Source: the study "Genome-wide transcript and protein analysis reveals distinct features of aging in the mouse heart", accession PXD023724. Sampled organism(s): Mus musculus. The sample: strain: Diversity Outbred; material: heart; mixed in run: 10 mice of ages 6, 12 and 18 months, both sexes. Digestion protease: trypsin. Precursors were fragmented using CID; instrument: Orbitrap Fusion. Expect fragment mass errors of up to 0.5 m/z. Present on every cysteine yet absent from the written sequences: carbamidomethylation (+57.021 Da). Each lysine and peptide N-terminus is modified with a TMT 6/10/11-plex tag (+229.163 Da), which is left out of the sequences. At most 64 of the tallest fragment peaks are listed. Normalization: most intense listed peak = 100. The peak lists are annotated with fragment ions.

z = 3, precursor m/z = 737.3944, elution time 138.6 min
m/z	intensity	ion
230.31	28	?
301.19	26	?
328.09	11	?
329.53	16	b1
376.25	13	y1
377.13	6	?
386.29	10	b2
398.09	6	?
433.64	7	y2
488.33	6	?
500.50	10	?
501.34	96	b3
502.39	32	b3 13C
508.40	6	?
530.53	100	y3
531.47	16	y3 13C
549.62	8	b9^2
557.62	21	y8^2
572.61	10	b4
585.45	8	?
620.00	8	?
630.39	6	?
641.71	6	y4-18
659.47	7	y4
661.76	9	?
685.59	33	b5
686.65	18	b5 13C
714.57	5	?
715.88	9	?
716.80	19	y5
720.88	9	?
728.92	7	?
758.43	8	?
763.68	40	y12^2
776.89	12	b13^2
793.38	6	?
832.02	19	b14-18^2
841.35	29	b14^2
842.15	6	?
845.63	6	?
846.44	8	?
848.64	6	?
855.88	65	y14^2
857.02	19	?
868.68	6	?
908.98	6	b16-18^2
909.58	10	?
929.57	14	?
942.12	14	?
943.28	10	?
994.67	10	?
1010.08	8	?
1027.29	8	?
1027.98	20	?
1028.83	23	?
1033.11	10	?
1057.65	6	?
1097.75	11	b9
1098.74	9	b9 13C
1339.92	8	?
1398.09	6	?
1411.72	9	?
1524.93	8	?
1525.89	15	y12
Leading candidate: VGDAIPSVEVFEGEPGK plus a sodium ion in place of a proton (+21.982 Da), site not determined
Probability correct: 0.90
Species: Mus musculus